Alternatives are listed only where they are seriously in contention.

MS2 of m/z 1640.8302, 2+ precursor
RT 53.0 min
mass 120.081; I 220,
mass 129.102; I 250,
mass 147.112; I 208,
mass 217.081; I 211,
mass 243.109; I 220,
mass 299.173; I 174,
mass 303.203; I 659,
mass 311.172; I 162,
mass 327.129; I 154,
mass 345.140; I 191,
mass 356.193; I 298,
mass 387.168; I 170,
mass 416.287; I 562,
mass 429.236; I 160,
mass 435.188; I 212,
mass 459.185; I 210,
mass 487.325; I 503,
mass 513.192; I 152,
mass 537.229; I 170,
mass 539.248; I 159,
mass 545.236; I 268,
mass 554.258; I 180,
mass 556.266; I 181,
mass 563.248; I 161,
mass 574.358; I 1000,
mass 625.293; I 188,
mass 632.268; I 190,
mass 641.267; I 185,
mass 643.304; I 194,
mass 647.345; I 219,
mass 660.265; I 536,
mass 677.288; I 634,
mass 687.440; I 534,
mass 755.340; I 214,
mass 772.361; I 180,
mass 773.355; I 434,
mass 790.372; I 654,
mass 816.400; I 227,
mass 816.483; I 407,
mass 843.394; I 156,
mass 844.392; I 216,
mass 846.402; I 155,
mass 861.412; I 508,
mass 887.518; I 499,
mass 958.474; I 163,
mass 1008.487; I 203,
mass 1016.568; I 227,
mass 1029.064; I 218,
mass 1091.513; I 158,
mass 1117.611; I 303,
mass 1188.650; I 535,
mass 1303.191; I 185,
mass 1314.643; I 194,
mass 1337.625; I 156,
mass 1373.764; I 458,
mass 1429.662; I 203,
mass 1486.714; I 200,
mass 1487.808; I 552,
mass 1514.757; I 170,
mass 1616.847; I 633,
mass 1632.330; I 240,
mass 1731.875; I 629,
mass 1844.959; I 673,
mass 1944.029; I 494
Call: FASEGANIAFTDLVIDENGKATEAEISALGVK, 99%
Elemental formula: C144H230N36O51 | Theoretical neutral mass: 3279.6511 Da | Share of listed intensity explained: 79% | Protein match: 3-oxoacyl-[acyl-carrier-protein] reductase (fabG, A0A2M8M3H7) | Position in protein: 26-57 | Organism: Prevotella intermedia | Precursor neutral mass: 3279.646 Da | Stretches of unproven order: F1-E4, G5-A6, T11-D12, G19-K20, G30-V31
Labelled peaks: 147.112 y1+ | 303.203 y3+ | 416.287 y4+ | 487.325 y5+ | 574.358 y6+ | 687.440 y7+ | 816.483 y8+ | 887.518 y9+ | 1016.568 y10+ | 1117.611 y11+ | 1188.650 y12+ | 1373.764 y14+ | 1487.808 y15+ | 1616.847 y16+ | 1731.875 y17+ | 1844.959 y18+ | 1944.029 y19+ | 1029.064 y20++ | 435.188 b4+ | 563.248 b6+ | 677.288 b7+ | 790.372 b8+ | 861.412 b9+ | 1008.487 b10+ | 1337.625 b13+ | 129.102 y1-H2O+ | 545.236 b6-H2O+ | 660.265 b7-NH3+ | 772.361 b8-H2O+ | 773.355 b8-NH3+ | 843.394 b9-H2O+ | 844.392 b9-NH3+ | 1091.513 b11-H2O+ | 1632.330 p-NH3++ | 217.081 int(SE) | 243.109 int(GAN) | 299.173 int(ANI) | 345.140 int(ASEG) | 356.193 int(GANI) | 429.236 int(TDLV) | 120.081 imm F

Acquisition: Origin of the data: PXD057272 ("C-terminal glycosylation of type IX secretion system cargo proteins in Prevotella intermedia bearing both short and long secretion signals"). Sample: Prevotella intermedia ATCC 25611 = DSM 20706. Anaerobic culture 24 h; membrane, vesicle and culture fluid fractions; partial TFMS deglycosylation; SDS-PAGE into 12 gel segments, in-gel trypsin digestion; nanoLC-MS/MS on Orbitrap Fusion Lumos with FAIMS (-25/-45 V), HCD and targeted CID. Recorded for this sample: strain: ATCC 25611; medium: brain-heart infusion and tryptic soy broth with hemin, vitamin K and cysteine; time: 24 h growth. Cleavage enzyme: trypsin. Data acquired on Orbitrap Fusion Lumos.